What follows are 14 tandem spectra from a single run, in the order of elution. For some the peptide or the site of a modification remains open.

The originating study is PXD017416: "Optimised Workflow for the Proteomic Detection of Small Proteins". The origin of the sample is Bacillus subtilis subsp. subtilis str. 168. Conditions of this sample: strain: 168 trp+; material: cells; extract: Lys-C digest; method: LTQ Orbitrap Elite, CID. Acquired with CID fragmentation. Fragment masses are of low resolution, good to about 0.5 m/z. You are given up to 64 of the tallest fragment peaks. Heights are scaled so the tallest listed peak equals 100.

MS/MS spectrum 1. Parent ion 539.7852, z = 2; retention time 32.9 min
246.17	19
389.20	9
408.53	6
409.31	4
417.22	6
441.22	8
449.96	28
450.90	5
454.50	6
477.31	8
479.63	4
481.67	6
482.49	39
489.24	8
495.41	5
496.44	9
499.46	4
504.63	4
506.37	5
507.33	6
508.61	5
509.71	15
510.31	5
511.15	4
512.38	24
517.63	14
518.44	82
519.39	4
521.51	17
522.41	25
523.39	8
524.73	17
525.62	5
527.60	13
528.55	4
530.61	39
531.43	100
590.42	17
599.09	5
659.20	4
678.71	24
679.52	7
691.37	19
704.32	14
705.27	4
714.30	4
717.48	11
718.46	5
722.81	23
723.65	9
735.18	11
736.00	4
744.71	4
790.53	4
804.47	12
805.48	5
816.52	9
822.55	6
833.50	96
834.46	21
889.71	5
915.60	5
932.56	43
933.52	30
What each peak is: 246.17 -> y2, 822.55 -> y7, 477.31 -> b4, 590.42 -> b5, 704.32 -> b6, 833.50 -> b7, 932.56 -> b8, 804.47 -> y7-H2O, 816.52 -> b7-NH3, 915.60 -> b8-NH3, 530.61 -> precursor-H2O++, 705.27 -> b6 isotope, 834.46 -> b7 isotope, 933.52 -> b8 isotope
Best hit: [+43.0058]-GRGYINEVK [weak]

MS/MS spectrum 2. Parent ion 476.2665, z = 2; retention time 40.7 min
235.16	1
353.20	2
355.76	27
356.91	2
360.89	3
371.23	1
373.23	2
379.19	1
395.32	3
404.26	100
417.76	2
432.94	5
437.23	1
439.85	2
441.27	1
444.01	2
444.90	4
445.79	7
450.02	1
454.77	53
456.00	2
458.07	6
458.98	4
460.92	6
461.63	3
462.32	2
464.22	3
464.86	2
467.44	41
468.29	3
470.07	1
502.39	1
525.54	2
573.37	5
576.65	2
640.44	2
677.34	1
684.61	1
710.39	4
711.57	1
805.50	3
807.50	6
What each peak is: 573.37 -> y5, 710.39 -> y6, 355.76 -> y6++, 807.50 -> y7, 404.26 -> y7++, 805.50 -> b7, 467.44 -> precursor-H2O++, 711.57 -> y6 isotope
Best hit: [+43.0058]-TPHAEILK [strong]
Bond coverage: 4 of 7
Species: Bacillus subtilis

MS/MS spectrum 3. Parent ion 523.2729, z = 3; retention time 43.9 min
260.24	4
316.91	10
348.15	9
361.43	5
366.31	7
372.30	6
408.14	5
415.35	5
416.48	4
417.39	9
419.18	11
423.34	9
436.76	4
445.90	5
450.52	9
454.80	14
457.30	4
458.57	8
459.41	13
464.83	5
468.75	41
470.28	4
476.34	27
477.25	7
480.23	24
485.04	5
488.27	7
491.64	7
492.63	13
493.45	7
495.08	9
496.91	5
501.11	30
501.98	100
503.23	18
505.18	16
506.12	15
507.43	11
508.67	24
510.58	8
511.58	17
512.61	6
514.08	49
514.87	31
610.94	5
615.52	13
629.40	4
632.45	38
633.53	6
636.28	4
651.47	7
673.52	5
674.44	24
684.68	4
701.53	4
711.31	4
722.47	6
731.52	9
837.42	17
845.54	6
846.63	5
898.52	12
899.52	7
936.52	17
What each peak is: 348.15 -> y3, 632.45 -> y5, 316.91 -> y5++, 731.52 -> y6, 366.31 -> y6++, 459.41 -> y8++, 488.27 -> b4, 651.47 -> b5, 722.47 -> b6, 837.42 -> b7, 419.18 -> b7++, 936.52 -> b8, 468.75 -> b8++, 610.94 -> b10++, 450.52 -> y8-H2O++, 470.28 -> b4-H2O, 633.53 -> y5 isotope
Best hit: TRETYADVIK[+43.0058]NSK [strong]
Bond coverage: 6 of 12
Species: Bacillus subtilis

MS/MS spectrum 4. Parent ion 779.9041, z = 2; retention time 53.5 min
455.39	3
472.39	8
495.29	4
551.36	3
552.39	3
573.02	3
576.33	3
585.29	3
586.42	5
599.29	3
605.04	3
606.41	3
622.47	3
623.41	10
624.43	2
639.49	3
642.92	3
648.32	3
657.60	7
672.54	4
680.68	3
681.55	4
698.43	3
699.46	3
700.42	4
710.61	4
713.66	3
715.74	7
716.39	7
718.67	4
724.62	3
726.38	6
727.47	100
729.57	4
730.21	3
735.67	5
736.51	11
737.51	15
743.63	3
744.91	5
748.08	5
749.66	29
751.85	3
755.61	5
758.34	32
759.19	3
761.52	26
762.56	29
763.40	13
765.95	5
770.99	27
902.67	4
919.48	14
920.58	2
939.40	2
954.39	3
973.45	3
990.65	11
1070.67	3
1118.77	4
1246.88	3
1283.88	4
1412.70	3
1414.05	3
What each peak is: 472.39 -> y4, 586.42 -> y5, 657.60 -> y6, 919.48 -> y8, 990.65 -> y9, 1118.77 -> y10, 1246.88 -> y11, 455.39 -> y4-NH3, 639.49 -> y6-H2O, 551.36 -> b5-H2O, 622.47 -> b6-H2O, 623.41 -> b6-NH3, 1070.67 -> b10-NH3, 770.99 -> precursor-H2O++, 624.43 -> b6-NH3 isotope, 920.58 -> y8 isotope
Best hit: QALQQAFDANPGK[+43.0058]K [weak] / QALQQAFDANPGKK[+43.0058] [very weak]

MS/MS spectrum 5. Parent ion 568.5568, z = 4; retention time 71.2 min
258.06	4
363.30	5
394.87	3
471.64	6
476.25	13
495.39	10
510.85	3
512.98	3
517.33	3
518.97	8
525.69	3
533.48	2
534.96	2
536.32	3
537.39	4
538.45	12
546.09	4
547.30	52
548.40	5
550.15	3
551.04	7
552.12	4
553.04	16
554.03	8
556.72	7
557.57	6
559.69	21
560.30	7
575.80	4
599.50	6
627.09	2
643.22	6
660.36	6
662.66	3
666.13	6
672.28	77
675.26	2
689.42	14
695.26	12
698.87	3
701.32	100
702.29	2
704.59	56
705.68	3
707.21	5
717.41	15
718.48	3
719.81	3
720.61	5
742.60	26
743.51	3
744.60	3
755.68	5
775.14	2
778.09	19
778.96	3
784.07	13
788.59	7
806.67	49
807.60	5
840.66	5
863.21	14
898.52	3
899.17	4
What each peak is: 476.25 -> y4, 547.30 -> y5, 660.36 -> y6, 717.41 -> y7, 672.28 -> y20+++, 701.32 -> y21+++, 742.60 -> b14++, 495.39 -> b14+++, 778.09 -> b15++, 806.67 -> b16++, 863.21 -> b17++, 518.97 -> b15+++ or b9-H2O++, 548.40 -> y5 isotope, 718.48 -> y7 isotope
Best hit: [+57.0215]-LSSGLRINRAGDDAAGLAISEK [weak]

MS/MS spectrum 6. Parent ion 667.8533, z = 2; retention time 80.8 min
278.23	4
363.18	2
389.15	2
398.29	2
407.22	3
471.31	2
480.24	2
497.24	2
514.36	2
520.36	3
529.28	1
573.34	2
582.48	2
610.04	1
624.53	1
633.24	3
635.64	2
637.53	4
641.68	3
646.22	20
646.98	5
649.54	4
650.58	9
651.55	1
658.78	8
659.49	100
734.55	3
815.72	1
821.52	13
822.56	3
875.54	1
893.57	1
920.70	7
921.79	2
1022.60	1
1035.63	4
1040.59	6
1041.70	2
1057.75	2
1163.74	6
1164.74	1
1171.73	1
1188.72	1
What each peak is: 278.23 -> y2, 407.22 -> y3, 520.36 -> y4, 734.55 -> y6, 821.52 -> y7, 920.70 -> y8, 1035.63 -> y9, 1163.74 -> y10, 582.48 -> y10++, 1057.75 -> b9, 389.15 -> y3-H2O, 398.29 -> b3-NH3, 497.24 -> b4-NH3, 1040.59 -> b9-NH3, 658.78 -> precursor-H2O++, 822.56 -> y7 isotope, 921.79 -> y8 isotope, 1041.70 -> b9-NH3 isotope, 1164.74 -> y10 isotope
Best hit: [+43.0058]-KQDVSTLIEMK [strong]
Bond coverage: 8 of 10
Species: Bacillus subtilis

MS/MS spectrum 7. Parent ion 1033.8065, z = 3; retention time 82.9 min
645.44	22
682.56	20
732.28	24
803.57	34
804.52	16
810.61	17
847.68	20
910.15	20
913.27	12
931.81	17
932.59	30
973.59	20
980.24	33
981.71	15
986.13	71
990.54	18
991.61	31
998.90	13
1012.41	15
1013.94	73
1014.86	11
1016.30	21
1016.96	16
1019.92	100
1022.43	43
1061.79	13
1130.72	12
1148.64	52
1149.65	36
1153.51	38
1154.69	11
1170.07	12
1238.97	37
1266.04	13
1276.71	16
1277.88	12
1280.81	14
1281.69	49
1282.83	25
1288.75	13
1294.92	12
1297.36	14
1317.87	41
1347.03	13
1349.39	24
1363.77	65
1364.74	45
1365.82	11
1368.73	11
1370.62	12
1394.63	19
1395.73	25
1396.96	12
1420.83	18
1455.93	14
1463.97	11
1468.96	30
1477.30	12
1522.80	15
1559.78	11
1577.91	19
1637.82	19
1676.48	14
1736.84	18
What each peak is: 645.44 -> y5, 803.57 -> y7, 932.59 -> y8, 1148.64 -> y10, 1276.71 -> y11, 1363.77 -> y12, 682.56 -> y12++, 732.28 -> y13++, 1577.91 -> y14, 910.15 -> y16++, 1170.07 -> y20++, 1238.97 -> y21++, 1317.87 -> y23++, 931.81 -> y25+++, 986.13 -> y26+++, 990.54 -> b9, 1153.51 -> b10, 1281.69 -> b11, 1394.63 -> b12, 1522.80 -> b13, 1637.82 -> b14, 1736.84 -> b15, 1019.92 -> b18++, 1420.83 -> b25++, 1477.30 -> b26++, 1559.78 -> y14-H2O, 810.61 -> b14-H2O++, 804.52 -> y7 isotope, 1149.65 -> y10 isotope, 1154.69 -> b10 isotope, 1277.88 -> y11 isotope, 1282.83 -> b11 isotope, 1364.74 -> y12 isotope
Best hit: [+43.0058]-TYGTGTHNDYQLQDVSQSEEGTHFTIK [moderate]

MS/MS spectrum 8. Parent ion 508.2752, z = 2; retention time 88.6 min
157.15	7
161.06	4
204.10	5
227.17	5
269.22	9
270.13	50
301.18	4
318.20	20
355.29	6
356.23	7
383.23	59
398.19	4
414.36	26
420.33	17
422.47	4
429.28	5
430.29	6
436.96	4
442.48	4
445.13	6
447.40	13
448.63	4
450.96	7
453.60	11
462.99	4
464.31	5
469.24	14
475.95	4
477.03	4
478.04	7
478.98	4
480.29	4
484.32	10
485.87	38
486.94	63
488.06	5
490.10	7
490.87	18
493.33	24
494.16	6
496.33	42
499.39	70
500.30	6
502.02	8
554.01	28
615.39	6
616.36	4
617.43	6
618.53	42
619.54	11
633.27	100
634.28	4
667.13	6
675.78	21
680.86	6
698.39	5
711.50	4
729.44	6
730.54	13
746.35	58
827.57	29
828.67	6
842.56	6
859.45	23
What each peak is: 204.10 -> y2, 318.20 -> y3, 447.40 -> y4, 633.27 -> y6, 746.35 -> y7, 859.45 -> y8, 157.15 -> b1, 270.13 -> b2, 383.23 -> b3, 698.39 -> b6, 301.18 -> y3-NH3, 429.28 -> y4-H2O, 355.29 -> a3, 484.32 -> a4, 499.39 -> precursor-H2O++, 634.28 -> y6 isotope
Best hit: [+43.0058]-LLIEGENGK [strong]
Bond coverage: 6 of 8
Species: Bacillus subtilis

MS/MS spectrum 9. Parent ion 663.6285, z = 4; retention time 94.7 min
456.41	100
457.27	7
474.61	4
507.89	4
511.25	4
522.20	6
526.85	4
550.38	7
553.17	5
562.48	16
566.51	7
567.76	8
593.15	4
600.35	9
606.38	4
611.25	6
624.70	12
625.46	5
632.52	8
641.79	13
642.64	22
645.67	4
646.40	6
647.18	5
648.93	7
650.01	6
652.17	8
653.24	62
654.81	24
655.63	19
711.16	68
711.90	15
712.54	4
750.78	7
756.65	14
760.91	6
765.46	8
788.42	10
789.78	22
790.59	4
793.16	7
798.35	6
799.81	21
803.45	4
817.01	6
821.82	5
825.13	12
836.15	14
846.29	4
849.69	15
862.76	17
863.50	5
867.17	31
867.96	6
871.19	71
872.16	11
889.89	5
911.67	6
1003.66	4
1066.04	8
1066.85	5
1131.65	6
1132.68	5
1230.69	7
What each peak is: 911.67 -> y8, 456.41 -> y8++, 562.48 -> y10++, 760.91 -> y14++, 789.78 -> y15++, 825.13 -> y16++, 1066.04 -> y21++, 799.81 -> y23+++, 522.20 -> b4, 803.45 -> b7, 1003.66 -> b9, 1131.65 -> b11, 1230.69 -> b12, 871.19 -> b17++, 836.15 -> b24+++, 654.81 -> y12++ or y19+++, 711.16 -> y21+++ or y13++, 756.65 -> y22+++ or b15-NH3++, 1132.68 -> b11 isotope
Best hit: [+43.0058]-LVEHPAIAEAGVIGKPDPVRGEIIK [moderate]

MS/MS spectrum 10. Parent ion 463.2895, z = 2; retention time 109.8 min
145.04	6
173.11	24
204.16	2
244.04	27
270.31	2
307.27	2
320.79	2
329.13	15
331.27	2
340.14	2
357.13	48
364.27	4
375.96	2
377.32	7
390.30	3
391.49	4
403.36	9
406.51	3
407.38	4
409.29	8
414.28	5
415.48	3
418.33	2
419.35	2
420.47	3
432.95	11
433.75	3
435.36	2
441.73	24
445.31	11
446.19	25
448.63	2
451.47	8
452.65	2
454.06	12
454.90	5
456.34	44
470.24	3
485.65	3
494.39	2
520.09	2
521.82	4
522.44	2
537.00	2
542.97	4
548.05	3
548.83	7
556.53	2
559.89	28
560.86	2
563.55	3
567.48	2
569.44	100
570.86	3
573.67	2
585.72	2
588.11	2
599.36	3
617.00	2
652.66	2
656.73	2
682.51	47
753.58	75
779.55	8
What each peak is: 456.34 -> y4, 569.44 -> y5, 682.51 -> y6, 753.58 -> y7, 377.32 -> y7++, 173.11 -> b1, 244.04 -> b2, 357.13 -> b3, 470.24 -> b4, 567.48 -> b5, 779.55 -> b7, 145.04 -> a1, 329.13 -> a3, 454.06 -> precursor-H2O++
Best hit: [+43.0058]-EAIIPLVK [strong]
Bond coverage: 6 of 7
Species: Bacillus subtilis

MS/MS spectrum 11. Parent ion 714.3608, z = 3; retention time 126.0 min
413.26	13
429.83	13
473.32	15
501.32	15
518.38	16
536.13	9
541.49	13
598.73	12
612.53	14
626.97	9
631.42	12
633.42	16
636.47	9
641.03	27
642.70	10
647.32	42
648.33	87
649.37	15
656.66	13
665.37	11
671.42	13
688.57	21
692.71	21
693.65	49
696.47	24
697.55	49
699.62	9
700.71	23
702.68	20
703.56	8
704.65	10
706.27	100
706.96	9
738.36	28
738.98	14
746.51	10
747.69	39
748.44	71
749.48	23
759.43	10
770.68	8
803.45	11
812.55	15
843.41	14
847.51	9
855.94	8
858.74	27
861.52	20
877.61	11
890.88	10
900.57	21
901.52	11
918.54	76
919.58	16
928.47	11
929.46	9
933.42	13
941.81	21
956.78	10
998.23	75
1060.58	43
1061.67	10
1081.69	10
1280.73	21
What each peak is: 518.38 -> y4, 647.32 -> y5, 748.44 -> y6, 861.52 -> y7, 918.54 -> y8, 1081.69 -> y9, 541.49 -> y9++, 642.70 -> y11++, 747.69 -> y13++, 877.61 -> y15++, 501.32 -> b4, 648.33 -> b5, 429.83 -> b7++, 1060.58 -> b9, 612.53 -> b10++, 1280.73 -> b11, 641.03 -> b11++, 697.55 -> b12++, 998.23 -> b17++, 900.57 -> y8-H2O, 688.57 -> b12-H2O++, 803.45 -> b14-H2O++, 473.32 -> b8++ or a4, 941.81 -> b16++ or y16++, 649.37 -> b5 isotope, 749.48 -> y6 isotope, 919.58 -> y8 isotope, 1061.67 -> b9 isotope
Best hit: [+43.0058]-KSELFPLSDYGLTEEEIK [weak] / K[+43.0058]SELFPLSDYGLTEEEIK [very weak]

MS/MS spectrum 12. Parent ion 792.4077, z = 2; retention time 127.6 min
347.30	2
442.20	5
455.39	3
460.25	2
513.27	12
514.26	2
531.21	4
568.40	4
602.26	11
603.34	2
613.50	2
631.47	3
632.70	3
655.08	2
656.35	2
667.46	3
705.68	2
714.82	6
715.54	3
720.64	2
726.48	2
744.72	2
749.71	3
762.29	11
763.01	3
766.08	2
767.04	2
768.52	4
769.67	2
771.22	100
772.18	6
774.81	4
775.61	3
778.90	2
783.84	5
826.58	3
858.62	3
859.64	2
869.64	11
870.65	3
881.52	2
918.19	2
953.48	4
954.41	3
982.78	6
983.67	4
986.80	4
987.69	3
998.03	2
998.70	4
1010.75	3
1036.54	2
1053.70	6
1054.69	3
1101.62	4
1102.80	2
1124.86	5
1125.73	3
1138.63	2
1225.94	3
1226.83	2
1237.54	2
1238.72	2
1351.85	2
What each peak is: 347.30 -> y3, 631.47 -> y6, 858.62 -> y8, 1101.62 -> y11, 953.48 -> b8, 1138.63 -> b10, 1237.54 -> b11, 613.50 -> y6-H2O, 455.39 -> a3, 1102.80 -> y11 isotope
Best hit: [+43.0058]-LYYDGANLNAVLSK [weak]

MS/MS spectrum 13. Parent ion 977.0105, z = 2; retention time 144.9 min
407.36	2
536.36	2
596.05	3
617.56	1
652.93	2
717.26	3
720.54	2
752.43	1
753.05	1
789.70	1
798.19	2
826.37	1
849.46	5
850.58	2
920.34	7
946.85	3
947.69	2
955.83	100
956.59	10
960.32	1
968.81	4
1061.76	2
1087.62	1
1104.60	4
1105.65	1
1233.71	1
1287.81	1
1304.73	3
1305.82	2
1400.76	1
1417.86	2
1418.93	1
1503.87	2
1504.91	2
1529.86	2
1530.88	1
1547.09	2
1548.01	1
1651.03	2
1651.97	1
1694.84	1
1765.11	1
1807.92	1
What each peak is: 407.36 -> y3, 536.36 -> y4, 720.54 -> y6, 849.46 -> y7, 798.19 -> y13++, 920.34 -> y15++, 1104.60 -> b9, 1233.71 -> b10, 1304.73 -> b11, 652.93 -> b11++, 968.81 -> precursor-NH3++, 850.58 -> y7 isotope, 1105.65 -> b9 isotope, 1305.82 -> b11 isotope
Best hit: [+43.0058]-APFPRITYDEAIEFLK [strong]
Bond coverage: 7 of 15
Species: Bacillus subtilis

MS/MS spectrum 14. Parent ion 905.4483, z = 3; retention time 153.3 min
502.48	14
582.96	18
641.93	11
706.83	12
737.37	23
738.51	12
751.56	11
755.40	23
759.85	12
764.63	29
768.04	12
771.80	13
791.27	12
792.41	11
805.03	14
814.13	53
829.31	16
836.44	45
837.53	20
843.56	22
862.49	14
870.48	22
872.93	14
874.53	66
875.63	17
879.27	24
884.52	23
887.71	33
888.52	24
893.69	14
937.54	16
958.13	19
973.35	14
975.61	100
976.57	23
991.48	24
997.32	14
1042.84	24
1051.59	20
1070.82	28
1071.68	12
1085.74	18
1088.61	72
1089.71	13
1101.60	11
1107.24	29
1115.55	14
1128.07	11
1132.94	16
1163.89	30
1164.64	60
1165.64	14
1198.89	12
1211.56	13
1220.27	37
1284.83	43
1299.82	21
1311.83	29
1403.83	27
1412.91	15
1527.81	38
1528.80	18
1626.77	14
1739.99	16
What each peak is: 502.48 -> y4, 874.53 -> y7, 975.61 -> y8, 1088.61 -> y9, 1403.83 -> y12, 737.37 -> b6, 836.44 -> b7, 937.54 -> b8, 1051.59 -> b9, 1164.64 -> b10, 582.96 -> b10++, 1311.83 -> b11, 706.83 -> b12++, 1527.81 -> b13, 764.63 -> b13++, 1626.77 -> b14, 814.13 -> b14++, 1739.99 -> b15, 870.48 -> b15++, 1042.84 -> b18++, 1107.24 -> b19++, 1163.89 -> b20++, 1220.27 -> b21++, 1284.83 -> b22++, 755.40 -> b13-H2O++, 805.03 -> b14-H2O++, 738.51 -> b6 isotope, 837.53 -> b7 isotope, 875.63 -> y7 isotope, 976.57 -> y8 isotope, 1089.71 -> y9 isotope, 1165.64 -> b10 isotope, 1528.80 -> b13 isotope
Best hit: [+43.0058]-RDSFGMVTNLFTDVITNEELLEK [moderate]